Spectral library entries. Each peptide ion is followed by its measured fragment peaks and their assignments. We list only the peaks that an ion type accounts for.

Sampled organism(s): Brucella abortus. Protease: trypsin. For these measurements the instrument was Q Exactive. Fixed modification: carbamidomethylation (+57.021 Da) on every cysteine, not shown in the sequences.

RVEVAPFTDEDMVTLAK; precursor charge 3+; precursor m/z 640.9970
1122.537 ... 11.2 (y10)
1021.488 ... 16.5 (y9)
1015.523 ... 4.9 (b9)
906.464 ... 9.8 (y8)
900.505 ... 3.5 (b8)
799.449 ... 26.7 (b7)
777.429 ... 18.0 (y7)
771.455 ... 18.9 (a7)
674.834 ... 3.2 (y12-H2O^2)
662.396 ... 5.8 (y6)
555.326 ... 100.0 (b5)
531.350 ... 5.8 (y5)
527.331 ... 13.5 (a5)
484.289 ... 18.4 (b4)
461.206 ... 3.4 (internal-PFTD)
432.284 ... 12.8 (y4)
385.219 ... 5.4 (b3)
360.104 ... 4.0 (internal-DED)
331.234 ... 4.1 (y3)
218.150 ... 12.8 (y2)
147.113 ... 12.0 (y1)
130.087 ... 9.6 (y1-NH3)
129.103 ... 5.4 (y1-H2O)
120.081 ... 14.9 (imm(F))
Match confidence: 99%

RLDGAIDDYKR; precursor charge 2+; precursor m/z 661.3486
1165.569 ... 18.6 (y10)
937.492 ... 32.9 (y8)
856.427 ... 55.3 (b8)
741.399 ... 21.8 (b7)
652.836 ... 61.8 (prec-NH3^2)
466.281 ... 60.0 (y3)
385.221 ... 54.5 (b3)
175.119 ... 100.0 (y1)
136.075 ... 17.8 (imm(Y))
Match confidence: 99%

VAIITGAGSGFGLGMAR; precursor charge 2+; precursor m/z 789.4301
1294.663 ... 30.5 (y14)
1181.576 ... 100.0 (y13)
1164.542 ... 3.5 (y13-NH3)
1163.559 ... 2.9 (y13-H2O)
1080.528 ... 78.3 (y12)
1063.498 ... 2.3 (y12-NH3)
1023.504 ... 23.3 (y11)
1006.477 ... 2.1 (y11-NH3)
952.469 ... 56.5 (y10)
895.449 ... 16.8 (y9)
808.413 ... 14.2 (y8)
751.388 ... 3.5 (y7)
604.325 ... 11.5 (y6)
434.220 ... 6.7 (y4)
385.245 ... 7.6 (internal-IITG)
343.196 ... 2.0 (internal-ITGA)
298.215 ... 2.8 (internal-AII)
284.198 ... 44.5 (b3)
272.163 ... 3.0 (internal-ITG)
254.151 ... 2.0 (internal-ITG-H2O)
227.177 ... 6.1 (internal-II)
215.140 ... 7.7 (internal-IT)
199.181 ... 8.6 (internal-II-CO)
197.130 ... 2.1 (internal-IT-H2O)
175.120 ... 6.1 (y1)
171.113 ... 26.1 (b2)
143.119 ... 3.2 (a2)
Match confidence: 99%

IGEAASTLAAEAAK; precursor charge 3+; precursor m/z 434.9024
673.388 ... 27.2 (y7)
612.303 ... 7.3 (b7-H2O)
560.307 ... 100.0 (y6)
489.267 ... 48.2 (y5)
442.229 ... 7.1 (b5)
343.161 ... 10.0 (internal-AAEA)
329.147 ... 11.0 (internal-GEAA)
289.188 ... 37.9 (y3)
272.125 ... 29.8 (internal-EAA)
258.108 ... 40.0 (internal-GEA)
218.150 ... 23.3 (y2)
171.114 ... 10.3 (b2)
147.113 ... 21.7 (y1)
129.103 ... 21.8 (y1-H2O)
Match confidence: 99%

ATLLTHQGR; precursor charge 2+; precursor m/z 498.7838
925.522 ... 1.9 (y8)
807.451 ... 1.9 (y7-NH3)
711.391 ... 71.0 (y6)
694.372 ... 2.6 (y6-NH3)
693.379 ... 4.8 (y6-H2O)
598.307 ... 100.0 (y5)
581.282 ... 6.2 (y5-NH3)
580.295 ... 2.7 (y5-H2O)
463.265 ... 7.2 (y8^2)
454.260 ... 2.4 (y8-H2O^2)
412.740 ... 12.7 (y7^2)
403.735 ... 7.2 (y7-H2O^2)
367.174 ... 1.7 (internal-THQ)
360.200 ... 16.6 (y3)
356.199 ... 16.7 (y6^2)
347.196 ... 2.6 (y6-H2O^2)
299.656 ... 19.2 (y5^2)
286.178 ... 8.5 (b3)
268.165 ... 55.7 (b3-H2O)
249.133 ... 9.8 (y4^2)
239.114 ... 2.5 (internal-TH)
232.140 ... 7.6 (y2)
227.175 ... 5.2 (internal-LL)
215.139 ... 14.0 (internal-TL)
199.182 ... 10.7 (internal-LL-CO)
197.129 ... 1.9 (internal-TL-H2O)
187.145 ... 11.2 (internal-TL-CO)
175.120 ... 13.4 (y1)
173.092 ... 19.5 (b2)
155.082 ... 5.6 (b2-H2O)
145.098 ... 12.0 (a2)
Match confidence: 99%